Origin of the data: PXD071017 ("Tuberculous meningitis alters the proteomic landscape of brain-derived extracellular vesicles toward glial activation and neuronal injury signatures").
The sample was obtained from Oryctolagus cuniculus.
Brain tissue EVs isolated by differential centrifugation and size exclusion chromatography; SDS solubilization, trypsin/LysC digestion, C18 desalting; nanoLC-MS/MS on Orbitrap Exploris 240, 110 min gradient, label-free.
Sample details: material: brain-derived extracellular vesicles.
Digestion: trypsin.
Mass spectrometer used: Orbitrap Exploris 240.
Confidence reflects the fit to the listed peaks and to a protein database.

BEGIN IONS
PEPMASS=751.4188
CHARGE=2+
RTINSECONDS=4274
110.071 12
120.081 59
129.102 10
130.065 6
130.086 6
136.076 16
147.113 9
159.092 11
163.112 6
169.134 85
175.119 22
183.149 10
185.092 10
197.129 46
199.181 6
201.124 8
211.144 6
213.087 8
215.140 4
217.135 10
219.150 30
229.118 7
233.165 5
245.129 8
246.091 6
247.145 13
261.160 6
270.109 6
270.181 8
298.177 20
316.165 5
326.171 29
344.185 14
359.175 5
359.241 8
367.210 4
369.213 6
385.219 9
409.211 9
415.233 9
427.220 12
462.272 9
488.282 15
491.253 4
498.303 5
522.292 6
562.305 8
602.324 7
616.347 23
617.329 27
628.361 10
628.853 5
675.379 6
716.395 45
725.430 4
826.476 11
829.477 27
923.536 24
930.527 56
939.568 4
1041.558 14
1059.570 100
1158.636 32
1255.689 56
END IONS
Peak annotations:
m/z 175.12: y1
m/z 359.24: y3
m/z 488.28: y4
m/z 617.33: y5
m/z 716.40: y6
m/z 829.48: y7
m/z 930.53: y8
m/z 1059.57: y9
m/z 1158.64: y10
m/z 1255.69: y11
m/z 247.15: b2
m/z 1041.56: y9-18
m/z 219.15: a2
m/z 169.13: int PV-28
m/z 197.13: int PV
m/z 201.12: int VE-28
m/z 215.14: int TL
m/z 217.14: int FP-28
m/z 229.12: int VE
m/z 245.13: int FP
m/z 326.17: int PVE
m/z 344.19: int ETL
m/z 427.22: int PVET
m/z 120.08: imm(F)
Candidate: VFPVETLVEEAIR
Confidence in the match: 99%
Modifications: none
Molecular formula: C69H112N16O21
Bond coverage: 10 of 12
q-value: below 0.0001
Species: Oryctolagus cuniculus
Observed mass: 1500.823 Da
Order not shown by the fragments: V1-F2, A11-I12
Probable co-eluting peptide: DGPLNMILDDGGDLTNLIHTK, 3+, precursor 751.38. Ions: y1 147.11, b3 270.11, y3 385.22, y4 498.30, y6 725.43, y7 826.48, y8 939.57